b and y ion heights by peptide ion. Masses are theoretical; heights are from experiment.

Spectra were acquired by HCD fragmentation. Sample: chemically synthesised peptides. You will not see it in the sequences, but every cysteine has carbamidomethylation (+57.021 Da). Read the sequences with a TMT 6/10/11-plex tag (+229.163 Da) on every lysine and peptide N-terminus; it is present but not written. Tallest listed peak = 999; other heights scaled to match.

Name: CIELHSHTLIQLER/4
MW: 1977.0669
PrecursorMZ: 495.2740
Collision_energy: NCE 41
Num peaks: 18
175.1190 709 y1
304.1616 160 y2
390.2009 430 b1
417.2456 460 y3
441.7389 180 b5++
485.2549 190 b6++
503.2849 380 b2
545.3042 769 y4
553.7844 150 b7++
632.3275 999 b3
658.3882 460 y5
660.8502 60 b9++
717.3923 80 b10++
745.4116 869 b4
771.4723 60 y6
872.5200 80 y7
882.4705 440 b5
969.5025 350 b6

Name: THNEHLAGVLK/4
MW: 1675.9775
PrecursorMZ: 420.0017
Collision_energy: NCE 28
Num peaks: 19
245.1835 100 y2++
283.4786 10 b5+++
321.1733 20 b6+++
344.8523 30 b7+++
356.1848 30 b4++
363.8595 70 b8+++
376.2757 999 y1
424.7143 679 b5++
468.2768 30 b2
481.2563 270 b6++
489.3598 480 y2
516.7748 220 b7++
545.2856 799 b8++
582.3197 20 b3
588.4282 10 y3
594.8198 110 b9++
645.4497 50 y4
711.3623 70 b4
848.4212 20 b5

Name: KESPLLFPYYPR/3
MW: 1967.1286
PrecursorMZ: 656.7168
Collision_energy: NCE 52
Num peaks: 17
175.1190 999 y1
272.1717 656 y2
294.2177 298 b1++
358.7390 895 b2++
402.2550 790 b3++
435.2350 134 y3
450.7814 268 b4++
507.3234 522 b5++
563.8654 75 b6++
587.4281 194 b1
598.2984 119 y4
695.3511 194 y5
716.4707 134 b2
803.5027 60 b3
842.4196 45 y6
955.5036 15 y7
1013.6395 45 b5

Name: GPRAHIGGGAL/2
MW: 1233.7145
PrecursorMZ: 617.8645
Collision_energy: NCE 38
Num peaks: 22
132.1019 80 y1
203.1390 60 y2
260.1605 20 y3
287.1917 140 b1
317.1819 20 y4
374.2034 70 y5
374.7244 549 b5++
431.2664 350 b6++
459.7772 340 b7++
487.2875 80 y6
488.2879 310 b8++
516.7986 999 b9++
540.3455 90 b3
552.3172 729 b10++
611.3827 60 b4
624.3464 80 y7
695.3835 50 y8
748.4416 220 b5
851.4846 40 y9
861.5256 60 b6
948.5374 90 y10
1032.5901 30 b9

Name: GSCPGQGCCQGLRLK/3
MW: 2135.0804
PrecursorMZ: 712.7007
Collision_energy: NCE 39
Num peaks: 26
287.1917 240 b1
374.2237 370 b2
376.2757 999 y1
408.2869 70 y5++
472.3161 70 y6++
489.3598 440 y2
534.2543 999 b3
552.3315 50 y7++
632.3468 70 y8++
645.4609 50 y3
660.8575 140 y9++
688.3286 310 b5
724.8868 60 y10++
753.3975 120 y11++
801.9240 839 y12++
815.5665 60 y5
816.3871 270 b6
824.3712 110 b13++
873.4086 170 b7
881.9393 120 y13++
925.4553 90 y14++
943.6250 50 y6
1033.4392 90 b8
1103.6556 60 y7
1320.7078 80 y9
1602.8406 80 y12

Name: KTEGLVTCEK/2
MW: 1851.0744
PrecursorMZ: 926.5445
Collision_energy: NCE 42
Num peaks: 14
376.2757 999 y1
505.3183 270 y2
587.4281 899 b1
665.3490 340 y3
688.4758 210 b2
766.3967 539 y4
817.5184 579 b3
865.4651 240 y5
874.5399 609 b4
987.6239 619 b5
1035.5706 210 y7
1086.6923 470 b6
1187.7400 150 b7
1265.6609 190 y9

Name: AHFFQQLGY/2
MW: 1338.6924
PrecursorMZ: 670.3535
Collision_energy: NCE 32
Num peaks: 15
182.0812 70 y1
239.1026 80 y2
301.2073 40 b1
352.1867 30 y3
366.7052 130 b4++
430.7345 769 b5++
438.2662 250 b2
494.7637 999 b6++
551.3058 120 b7++
579.8165 70 b8++
585.3347 350 b3
732.4031 450 b4
860.4617 410 b5
988.5202 150 b6
1101.6042 10 b7

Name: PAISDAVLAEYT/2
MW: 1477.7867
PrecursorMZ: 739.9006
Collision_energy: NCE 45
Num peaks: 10
120.0655 40 y1
283.1288 70 y2
398.2601 320 b2
511.3441 240 b3
598.3762 90 b4
713.4031 999 b5
784.4402 889 b6
883.5087 420 b7
996.5927 40 b8
1067.6299 10 b9